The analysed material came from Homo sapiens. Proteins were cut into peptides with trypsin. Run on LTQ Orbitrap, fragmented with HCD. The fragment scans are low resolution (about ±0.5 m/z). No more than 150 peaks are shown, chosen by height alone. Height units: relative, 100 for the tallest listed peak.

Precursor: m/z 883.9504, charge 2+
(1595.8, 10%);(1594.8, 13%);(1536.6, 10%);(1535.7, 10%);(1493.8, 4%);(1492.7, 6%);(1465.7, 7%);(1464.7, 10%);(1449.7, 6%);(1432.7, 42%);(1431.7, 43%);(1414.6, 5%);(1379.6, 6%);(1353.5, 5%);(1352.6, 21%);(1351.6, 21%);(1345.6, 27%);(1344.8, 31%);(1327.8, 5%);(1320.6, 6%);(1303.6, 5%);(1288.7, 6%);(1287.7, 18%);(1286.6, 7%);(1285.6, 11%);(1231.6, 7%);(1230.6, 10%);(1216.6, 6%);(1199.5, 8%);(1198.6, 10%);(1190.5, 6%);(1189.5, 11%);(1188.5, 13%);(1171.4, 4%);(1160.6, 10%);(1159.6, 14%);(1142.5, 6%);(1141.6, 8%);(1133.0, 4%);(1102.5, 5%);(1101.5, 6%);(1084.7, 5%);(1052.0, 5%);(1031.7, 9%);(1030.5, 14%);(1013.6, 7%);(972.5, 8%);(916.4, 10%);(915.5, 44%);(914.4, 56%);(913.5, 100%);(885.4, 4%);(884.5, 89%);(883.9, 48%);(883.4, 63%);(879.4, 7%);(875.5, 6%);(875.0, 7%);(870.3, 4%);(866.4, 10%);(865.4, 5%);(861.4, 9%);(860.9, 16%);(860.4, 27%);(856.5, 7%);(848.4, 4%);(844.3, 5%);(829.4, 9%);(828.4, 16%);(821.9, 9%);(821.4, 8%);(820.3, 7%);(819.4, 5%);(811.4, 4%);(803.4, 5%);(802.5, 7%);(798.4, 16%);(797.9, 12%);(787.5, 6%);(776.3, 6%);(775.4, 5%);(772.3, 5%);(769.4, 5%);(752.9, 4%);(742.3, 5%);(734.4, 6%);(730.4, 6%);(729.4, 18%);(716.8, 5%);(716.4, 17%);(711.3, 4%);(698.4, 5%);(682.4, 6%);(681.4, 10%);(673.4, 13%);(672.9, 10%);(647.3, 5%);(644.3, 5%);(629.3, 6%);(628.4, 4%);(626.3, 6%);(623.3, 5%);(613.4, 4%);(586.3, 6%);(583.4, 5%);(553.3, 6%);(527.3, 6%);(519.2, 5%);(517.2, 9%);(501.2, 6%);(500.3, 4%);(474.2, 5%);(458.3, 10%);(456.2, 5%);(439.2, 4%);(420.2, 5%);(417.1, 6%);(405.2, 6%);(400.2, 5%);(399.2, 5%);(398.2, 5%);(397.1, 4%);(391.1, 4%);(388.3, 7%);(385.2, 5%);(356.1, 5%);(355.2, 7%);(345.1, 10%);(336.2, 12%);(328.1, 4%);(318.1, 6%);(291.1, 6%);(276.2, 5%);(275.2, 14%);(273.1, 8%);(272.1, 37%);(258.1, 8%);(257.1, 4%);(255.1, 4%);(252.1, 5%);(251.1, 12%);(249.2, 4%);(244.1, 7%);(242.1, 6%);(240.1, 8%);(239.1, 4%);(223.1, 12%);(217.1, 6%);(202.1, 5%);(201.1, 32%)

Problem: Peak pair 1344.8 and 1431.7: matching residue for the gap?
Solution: The residue mass of serine (S) is 87.0, which matches the gap of 86.9.

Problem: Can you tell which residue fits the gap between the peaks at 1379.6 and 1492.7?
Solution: A residue mass of 113.1, that of leucine or isoleucine (L/I), matches the observed gap of 113.1.

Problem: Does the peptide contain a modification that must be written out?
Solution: No, nothing to report.

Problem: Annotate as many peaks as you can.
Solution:
y2-NH3: 258.1
y2: 275.2
b3-H2O: 318.1
b3: 336.2
y3: 388.3
b4-H2O: 405.2
y4-NH3: 500.3
y4: 517.2
b6-H2O: 519.2
y12^2: 672.9
y5: 673.4
y13^2: 716.4
y14^2: 797.9
y6: 802.5
y6 iso1: 803.4
y8-NH3: 1013.6
y8: 1030.5
y8 iso1: 1031.7
y9-H2O: 1141.6
y9-H2O iso1: 1142.5
y9: 1159.6
y9 iso1: 1160.6
y10: 1230.6
y10 iso1: 1231.6
y11: 1287.7
y11 iso1: 1288.7
y12: 1344.8
y12 iso1: 1345.6
a13: 1351.6
b13: 1379.6
y13: 1431.7
y13 iso1: 1432.7
a14: 1464.7
b14: 1492.7
b14 iso1: 1493.8
y14: 1594.8
y14 iso1: 1595.8

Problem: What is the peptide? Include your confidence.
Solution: TAYSGGAEDLERELKK
Certainty: 99%

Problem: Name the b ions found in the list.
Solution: b3, b13 and b14.

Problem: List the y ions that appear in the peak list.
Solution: y2, y3, y4, y5, y6, y8, y9, y10, y11, y12, y13 and y14.